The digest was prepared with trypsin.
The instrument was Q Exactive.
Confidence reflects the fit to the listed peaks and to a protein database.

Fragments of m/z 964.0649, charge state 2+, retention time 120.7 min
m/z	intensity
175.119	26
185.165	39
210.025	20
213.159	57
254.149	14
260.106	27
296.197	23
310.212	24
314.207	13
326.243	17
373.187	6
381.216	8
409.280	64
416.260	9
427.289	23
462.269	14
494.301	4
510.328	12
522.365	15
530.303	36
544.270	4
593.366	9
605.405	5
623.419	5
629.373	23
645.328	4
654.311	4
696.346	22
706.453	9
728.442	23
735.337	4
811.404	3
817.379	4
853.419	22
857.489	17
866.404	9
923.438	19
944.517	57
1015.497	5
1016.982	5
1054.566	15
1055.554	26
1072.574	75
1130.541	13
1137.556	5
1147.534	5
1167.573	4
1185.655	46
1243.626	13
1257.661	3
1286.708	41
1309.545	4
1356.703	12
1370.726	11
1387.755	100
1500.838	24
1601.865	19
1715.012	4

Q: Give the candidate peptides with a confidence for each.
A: LVLTITTLQSEVVNLQR - secure

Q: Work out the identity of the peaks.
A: 175.119: y1; 185.165: a2; 213.159: b2; 296.197: internal VLT-H2O; 314.207: internal VLT; 326.243: b3; 409.280: b4-H2O; 416.260: y3; 427.289: b4; 522.365: b5-H2O; 530.303: y4; 623.419: b6-H2O; 629.373: y5; 728.442: y6; 857.489: y7; 944.517: y8; 1054.566: y9-H2O; 1055.554: y9-NH3; 1072.574: y9; 1185.655: y10; 1286.708: y11; 1370.726: y12-NH3; 1387.755: y12; 1500.838: y13